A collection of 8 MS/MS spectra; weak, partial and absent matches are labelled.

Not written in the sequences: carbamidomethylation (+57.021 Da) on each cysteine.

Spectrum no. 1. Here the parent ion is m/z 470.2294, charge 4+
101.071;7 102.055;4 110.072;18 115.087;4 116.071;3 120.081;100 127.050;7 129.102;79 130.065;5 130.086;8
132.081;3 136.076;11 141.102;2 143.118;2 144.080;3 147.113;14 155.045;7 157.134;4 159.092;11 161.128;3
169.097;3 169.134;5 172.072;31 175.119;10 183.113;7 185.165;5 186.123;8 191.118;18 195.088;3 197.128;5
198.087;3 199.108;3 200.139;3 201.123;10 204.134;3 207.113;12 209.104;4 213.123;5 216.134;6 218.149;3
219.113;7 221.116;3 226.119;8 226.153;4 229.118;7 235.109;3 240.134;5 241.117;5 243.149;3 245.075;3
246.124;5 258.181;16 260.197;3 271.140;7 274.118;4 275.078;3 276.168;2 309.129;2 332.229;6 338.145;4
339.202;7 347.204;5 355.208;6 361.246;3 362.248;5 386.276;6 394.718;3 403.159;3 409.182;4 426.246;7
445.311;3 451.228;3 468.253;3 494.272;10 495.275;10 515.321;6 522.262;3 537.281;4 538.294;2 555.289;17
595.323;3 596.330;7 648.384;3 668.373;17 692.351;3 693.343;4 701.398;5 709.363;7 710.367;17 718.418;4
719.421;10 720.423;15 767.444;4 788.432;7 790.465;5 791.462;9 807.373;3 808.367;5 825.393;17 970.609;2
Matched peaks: 147.11 [y1 +K] | 386.28 [y3 +K(+14.02)P] | 515.32 [y4 +E] | 701.40 [y5 +W] | 788.43 [y6 +S] | 394.72 [y6++] | 468.25 [y7++ +F] | 172.07 [b2 +NG] | 309.13 [b3 +H] | 129.10 [y1-H2O] | 130.09 [y1-NH3] | 226.15 [y2-H2O] | 155.05 [b2-NH3] | 403.16 [int(SWE)] | 555.29 [int(WEK(+14.02)P)] | 101.07 [imm(Q)] | 102.06 [imm(E)] | 110.07 [imm(H)] | 120.08 [imm(F)] | 159.09 [imm(W)]
Sequence: NGHFGTNQSFSWEK(+14.02)PK (35%); else NGHFGTNQSFSWE(+14.02)KPK (15%)

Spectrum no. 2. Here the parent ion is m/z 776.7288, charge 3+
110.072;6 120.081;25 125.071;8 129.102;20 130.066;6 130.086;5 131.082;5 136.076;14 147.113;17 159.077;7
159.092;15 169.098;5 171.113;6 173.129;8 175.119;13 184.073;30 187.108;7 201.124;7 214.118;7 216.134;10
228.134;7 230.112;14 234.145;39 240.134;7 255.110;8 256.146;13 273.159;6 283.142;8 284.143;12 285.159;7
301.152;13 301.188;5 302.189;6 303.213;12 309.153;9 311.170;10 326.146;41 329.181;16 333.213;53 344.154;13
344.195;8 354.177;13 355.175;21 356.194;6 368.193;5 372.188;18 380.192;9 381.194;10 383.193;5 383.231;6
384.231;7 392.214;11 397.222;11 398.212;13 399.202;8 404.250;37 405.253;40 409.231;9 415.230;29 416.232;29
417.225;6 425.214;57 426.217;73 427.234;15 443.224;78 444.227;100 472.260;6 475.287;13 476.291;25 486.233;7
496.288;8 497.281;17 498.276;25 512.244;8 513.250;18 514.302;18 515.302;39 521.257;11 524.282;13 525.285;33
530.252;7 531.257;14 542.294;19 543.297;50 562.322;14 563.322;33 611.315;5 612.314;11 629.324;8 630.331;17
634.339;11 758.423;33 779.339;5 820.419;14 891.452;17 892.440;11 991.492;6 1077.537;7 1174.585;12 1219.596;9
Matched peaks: 147.11 [y1 +K] | 392.21 [y4 +GST] | 521.26 [y5 +E] | 634.34 [y6 +I] | 820.42 [y7 +W] | 891.45 [y8 +A] | 1077.54 [y9 +W] | 1174.59 [y10 +P] | 228.13 [b3 +GGI] | 129.10 [y1-H2O] | 130.09 [y1-NH3] | 159.09 [y3-H2O++] | 120.08 [imm(F)] | 136.08 [imm(Y)]
Sequence: GGIFGFYQ(+0.98)GLIPWAWIEGSTK (50%); else GGIFGFYQGLIPWAWIEGSTK picked at isotope +1 (35%)

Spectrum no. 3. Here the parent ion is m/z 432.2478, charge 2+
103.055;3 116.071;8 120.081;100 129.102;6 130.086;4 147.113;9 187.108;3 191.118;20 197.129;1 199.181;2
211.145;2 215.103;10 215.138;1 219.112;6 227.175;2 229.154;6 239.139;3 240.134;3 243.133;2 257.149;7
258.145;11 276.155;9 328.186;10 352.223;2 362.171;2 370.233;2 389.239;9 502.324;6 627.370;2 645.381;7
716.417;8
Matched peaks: 147.11 [y1 +K] | 276.16 [y2 +E] | 389.24 [y3 +L] | 502.32 [y4 +L] | 645.38 [y5 +E(+14.02)] | 716.42 [y6 +A] | 219.11 [b2 +FA] | 362.17 [b3 +E(+14.02)] | 129.10 [y1-H2O] | 130.09 [y1-NH3] | 258.15 [y2-H2O] | 627.37 [y5-H2O] | 191.12 [a2] | 187.11 [int(AE(+14.02)-CO)] | 199.18 [int(LL-CO)] | 215.10 [int(AE(+14.02))] | 215.14 [int(LE-CO)] | 227.18 [int(LL)] | 229.15 [int(E(+14.02)L-CO)] | 239.14 [int(E(+14.02)L-H2O)] | 243.13 [int(LE)] | 257.15 [int(E(+14.02)L)] | 328.19 [int(AE(+14.02)L)] | 352.22 [int(E(+14.02)LL-H2O)] | 370.23 [int(E(+14.02)LL)] | 120.08 [imm(F)]
Sequence: FAE(+14.02)LLEK (90%)

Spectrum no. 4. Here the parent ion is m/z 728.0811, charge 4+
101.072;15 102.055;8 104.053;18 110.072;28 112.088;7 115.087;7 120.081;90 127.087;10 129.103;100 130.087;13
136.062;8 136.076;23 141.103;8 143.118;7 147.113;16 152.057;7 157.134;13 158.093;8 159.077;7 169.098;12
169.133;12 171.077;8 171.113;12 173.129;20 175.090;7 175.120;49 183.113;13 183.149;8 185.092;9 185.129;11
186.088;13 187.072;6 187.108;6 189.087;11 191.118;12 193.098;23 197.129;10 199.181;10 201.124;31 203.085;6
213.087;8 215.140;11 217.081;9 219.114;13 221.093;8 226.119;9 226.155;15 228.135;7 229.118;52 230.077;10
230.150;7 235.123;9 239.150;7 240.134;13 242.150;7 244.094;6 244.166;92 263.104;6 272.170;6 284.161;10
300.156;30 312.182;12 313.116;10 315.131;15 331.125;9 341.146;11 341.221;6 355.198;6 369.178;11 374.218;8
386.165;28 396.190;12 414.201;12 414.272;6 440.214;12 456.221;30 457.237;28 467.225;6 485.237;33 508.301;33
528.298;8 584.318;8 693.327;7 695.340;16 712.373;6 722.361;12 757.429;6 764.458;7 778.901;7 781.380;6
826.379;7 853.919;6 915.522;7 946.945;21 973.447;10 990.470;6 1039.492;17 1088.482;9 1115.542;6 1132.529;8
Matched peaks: 175.12 [y1 +R] | 312.18 [y2 +H] | 508.30 [y4 +PV] | 764.46 [y6 +QK] | 1088.48 [y18++] | 826.38 [y21+++ +TSL] | 229.12 [b2 +ID] | 300.16 [b3 +A] | 158.09 [y1-NH3] | 374.22 [y6-NH3++] | 853.92 [y14-H3PO4++] | 946.95 [y16-H3PO4++] | 1039.49 [y18-H3PO4++] | 201.12 [a2] | 315.13 [int(QGE)] | 101.07 [imm(Q)] | 102.06 [imm(E)] | 104.05 [imm(M)] | 110.07 [imm(H)] | 112.09 [imm(R-NH3)]
Sequence: IDAMTSLGQGEENTRES(+79.97)EDQKPVHR picked at isotope +2 (55%); else IDAMTSLGQGEENT(+79.97)RESEDQKPVHR picked at isotope +2 (35%)

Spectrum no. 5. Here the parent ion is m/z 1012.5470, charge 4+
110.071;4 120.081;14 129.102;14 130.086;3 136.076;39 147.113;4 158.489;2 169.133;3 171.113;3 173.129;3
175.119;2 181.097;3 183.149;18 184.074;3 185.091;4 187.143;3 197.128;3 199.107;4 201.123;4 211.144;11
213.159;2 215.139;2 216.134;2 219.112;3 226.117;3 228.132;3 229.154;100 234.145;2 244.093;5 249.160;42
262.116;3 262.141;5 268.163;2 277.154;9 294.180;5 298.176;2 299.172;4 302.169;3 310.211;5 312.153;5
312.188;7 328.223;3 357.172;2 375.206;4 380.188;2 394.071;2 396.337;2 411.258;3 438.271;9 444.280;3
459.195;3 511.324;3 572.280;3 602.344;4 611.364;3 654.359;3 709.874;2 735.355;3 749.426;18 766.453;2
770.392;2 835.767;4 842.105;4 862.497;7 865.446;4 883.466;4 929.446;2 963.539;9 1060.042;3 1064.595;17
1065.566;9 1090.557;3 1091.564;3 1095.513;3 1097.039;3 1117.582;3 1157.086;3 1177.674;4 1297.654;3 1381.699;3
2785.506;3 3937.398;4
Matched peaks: 147.11 [y1 +K] | 262.14 [y2 +D] | 602.34 [y5 +NLL] | 749.43 [y6 +F] | 375.21 [y6++] | 862.50 [y7 +I] | 963.54 [y8 +T] | 1064.60 [y9 +T] | 1177.67 [y10 +L] | 277.15 [b2 +YL] | 129.10 [y1-H2O] | 130.09 [y1-NH3] | 249.16 [a2] | 294.18 [int(LPT-H2O)] | 299.17 [int(ANL)] | 302.17 [int(ITS)] | 312.19 [int(LPT)] | 110.07 [imm(H)] | 120.08 [imm(F)] | 136.08 [imm(Y)]
Sequence: YLPTLCANLLKPITSSPTHGFTLASNALTTIFNLLDK picked at isotope +1 (50%); else YLPTLCAN(+0.98)LLKPITSSPTHGFTLASNALTTIFNLLDK (30%); else YLPTLCANLLKPITSSPTHGFTLASN(+0.98)ALTTIFNLLDK (5%)

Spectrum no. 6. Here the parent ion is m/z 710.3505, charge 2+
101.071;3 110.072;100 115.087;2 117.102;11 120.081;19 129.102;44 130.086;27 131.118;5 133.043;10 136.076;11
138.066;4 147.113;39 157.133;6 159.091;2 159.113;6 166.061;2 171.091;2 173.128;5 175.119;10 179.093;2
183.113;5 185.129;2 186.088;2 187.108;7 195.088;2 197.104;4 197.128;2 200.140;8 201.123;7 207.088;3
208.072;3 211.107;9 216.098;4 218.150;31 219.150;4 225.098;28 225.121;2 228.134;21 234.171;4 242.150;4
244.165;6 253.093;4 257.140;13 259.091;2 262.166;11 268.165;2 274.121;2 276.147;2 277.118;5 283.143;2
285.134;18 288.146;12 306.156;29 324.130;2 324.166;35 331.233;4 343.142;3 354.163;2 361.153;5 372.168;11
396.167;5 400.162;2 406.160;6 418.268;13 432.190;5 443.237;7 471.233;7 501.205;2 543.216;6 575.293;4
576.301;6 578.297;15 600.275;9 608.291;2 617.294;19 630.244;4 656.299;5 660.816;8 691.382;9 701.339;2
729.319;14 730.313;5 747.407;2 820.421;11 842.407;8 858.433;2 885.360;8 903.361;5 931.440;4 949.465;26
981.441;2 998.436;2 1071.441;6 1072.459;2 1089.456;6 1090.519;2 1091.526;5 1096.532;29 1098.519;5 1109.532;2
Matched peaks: 147.11 [y1 +K] | 218.15 [y2 +A] | 331.23 [y3 +L] | 418.27 [y4 +S] | 578.30 [y5 +C] | 691.38 [y6 +L] | 820.42 [y7 +E] | 949.47 [y8 +E] | 1096.53 [y9 +F] | 617.29 [y10++ +H] | 660.82 [y11++ +S] | 187.11 [b2 +VS] | 324.17 [b3 +H] | 471.23 [b4 +F] | 600.28 [b5 +E] | 729.32 [b6 +E] | 842.41 [b7 +L] | 1089.46 [b9 +CS] | 129.10 [y1-H2O] | 130.09 [y1-NH3] | 200.14 [y2-H2O] | 201.12 [y2-NH3] | 931.44 [y8-H2O] | 608.29 [y10-H2O++] | 306.16 [b3-H2O] | 1071.44 [b9-H2O] | 159.11 [a2] | 443.24 [a4] | 701.34 [prec-H2O++] | 157.13 [int(LA-CO)] | 185.13 [int(LA)] | 197.10 [int(SH-CO)] | 207.09 [int(SH-H2O)] | 225.10 [int(SH)] | 257.14 [int(HF-CO)] | 259.09 [int(EE)] | 274.12 [int(LC)] | 277.12 [int(FE)] | 285.13 [int(HF)] | 343.14 [int(LCS-H2O)] | 361.15 [int(LCS)] | 372.17 [int(SHF)] | 406.16 [int(FEE)] | 432.19 [int(CSLA)] | 501.21 [int(SHFE)] | 543.22 [int(HFEE)] | 110.07 [imm(H)] | 120.08 [imm(F)] | 133.04 [imm(C(cam))]
Sequence: VSHFEELCSLAK (99%)

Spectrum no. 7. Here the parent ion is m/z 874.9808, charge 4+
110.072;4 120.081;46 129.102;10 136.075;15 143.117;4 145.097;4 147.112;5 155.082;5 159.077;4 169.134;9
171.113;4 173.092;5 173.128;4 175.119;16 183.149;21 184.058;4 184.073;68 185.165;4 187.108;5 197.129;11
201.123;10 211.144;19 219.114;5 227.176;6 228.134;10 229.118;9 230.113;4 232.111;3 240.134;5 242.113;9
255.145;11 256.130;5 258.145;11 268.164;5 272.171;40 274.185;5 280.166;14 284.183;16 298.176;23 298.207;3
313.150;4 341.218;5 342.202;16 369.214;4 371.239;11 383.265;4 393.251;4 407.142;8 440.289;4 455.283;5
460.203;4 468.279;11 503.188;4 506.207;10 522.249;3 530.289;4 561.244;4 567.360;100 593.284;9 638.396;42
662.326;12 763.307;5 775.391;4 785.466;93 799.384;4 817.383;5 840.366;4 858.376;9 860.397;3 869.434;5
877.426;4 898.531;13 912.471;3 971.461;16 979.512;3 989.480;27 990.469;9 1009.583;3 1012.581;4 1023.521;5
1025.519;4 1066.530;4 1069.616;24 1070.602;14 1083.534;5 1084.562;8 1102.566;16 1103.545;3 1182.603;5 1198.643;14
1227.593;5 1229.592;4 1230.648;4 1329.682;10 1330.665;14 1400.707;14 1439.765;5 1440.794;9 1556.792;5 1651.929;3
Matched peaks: 175.12 [y1 +R] | 272.17 [y2 +P] | 371.24 [y3 +V] | 567.36 [y5 +PV] | 284.18 [y5++] | 638.40 [y6 +A] | 785.47 [y7 +F] | 1012.58 [y9 +NI] | 1069.62 [y10 +G] | 1198.64 [y11 +E] | 1329.68 [y12 +M] | 173.09 [b2 +AT] | 460.20 [b5 +SAE] | 561.24 [b6 +T] | 763.31 [b8 +SD] | 989.48 [b10 +LL] | 1102.57 [b11 +L] | 1330.67 [b13 +LD] | 255.15 [y2-NH3] | 155.08 [b2-H2O] | 242.11 [b3-H2O] | 313.15 [b4-H2O] | 858.38 [b9-H2O] | 971.46 [b10-H2O] | 1084.56 [b11-H2O] | 145.10 [a2] | 143.12 [int(LG-CO)] | 159.08 [int(SA)] | 169.13 [int(VP-CO)] | 171.11 [int(LG)] | 173.13 [int(LS-CO)] | 183.15 [int(PL-CO)] | 197.13 [int(VP)] | 201.12 [int(LS)] | 211.14 [int(PL)] | 219.11 [int(FA)] | 227.18 [int(LL)] | 228.13 [int(NI)] | 229.12 [int(DL)] | 240.13 [int(SLG-H2O)] | 258.15 [int(SLG)] | 268.16 [int(APV)] | 280.17 [int(PLS-H2O)] | 298.18 [int(PLS)] | 341.22 [int(LGVA)] | 342.20 [int(DLL)] | 393.25 [int(PVVP)] | 455.28 [int(DLLL)] | 468.28 [int(PLSLG)] | 120.08 [imm(F)]
Sequence: ATSAETSDLLLLDVVPLSLGVAMEGNIFAPVVPR picked at isotope +2 (99%)

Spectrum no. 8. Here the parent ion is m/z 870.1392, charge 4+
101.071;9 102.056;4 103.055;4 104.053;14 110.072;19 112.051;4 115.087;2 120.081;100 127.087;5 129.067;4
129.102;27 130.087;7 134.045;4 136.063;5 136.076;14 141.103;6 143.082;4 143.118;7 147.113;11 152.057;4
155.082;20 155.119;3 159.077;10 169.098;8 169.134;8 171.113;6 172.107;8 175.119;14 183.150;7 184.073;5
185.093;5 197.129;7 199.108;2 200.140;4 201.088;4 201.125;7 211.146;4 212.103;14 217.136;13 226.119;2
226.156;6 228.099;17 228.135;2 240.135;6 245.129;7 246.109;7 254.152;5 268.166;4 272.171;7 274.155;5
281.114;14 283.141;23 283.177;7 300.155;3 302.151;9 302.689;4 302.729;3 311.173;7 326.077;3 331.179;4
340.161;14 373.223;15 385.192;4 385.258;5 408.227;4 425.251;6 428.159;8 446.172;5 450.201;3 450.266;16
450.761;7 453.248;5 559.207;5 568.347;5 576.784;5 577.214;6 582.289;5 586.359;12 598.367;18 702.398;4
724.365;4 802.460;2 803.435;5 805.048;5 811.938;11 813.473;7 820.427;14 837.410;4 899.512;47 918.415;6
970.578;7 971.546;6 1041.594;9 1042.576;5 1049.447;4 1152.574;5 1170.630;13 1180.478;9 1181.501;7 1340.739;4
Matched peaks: 175.12 [y1 +R] | 373.22 [y3 +PT] | 598.37 [y5 +PK] | 802.46 [y7 +GF] | 899.51 [y8 +P] | 1041.59 [y10 +AA] | 1170.63 [y11 +E] | 1340.74 [y13 +GI] | 811.94 [y16++ +PGQ] | 159.08 [b2 +TG] | 246.11 [b3 +S] | 228.10 [b3-H2O] | 446.17 [b5-H3PO4] | 577.21 [b6-H3PO4] | 226.12 [int(APG)] | 240.14 [int(AAP)] | 283.14 [int(PGQ)] | 300.16 [int(GIE)] | 302.15 [int(PGF)] | 340.16 [int(PGQG)] | 453.25 [int(PGQGI)] | 582.29 [int(PGQGIE)] | 101.07 [imm(Q)] | 102.06 [imm(E)] | 104.05 [imm(M)] | 110.07 [imm(H)] | 120.08 [imm(F)]
Sequence: TGSMS(+79.97)MPGSAHPENQMMPGQGIEAAPGFPKPTR picked at isotope +1 (45%); else TGSMSMPGS(+79.97)AHPENQMMPGQGIEAAPGFPKPTR picked at isotope +1 (30%); else TGS(+79.97)MSMPGSAHPENQMMPGQGIEAAPGFPKPTR picked at isotope +1 (15%)

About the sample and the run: Source organism: Neurospora crassa. Digestion enzyme: trypsin. The experiment used Q Exactive as its mass spectrometer.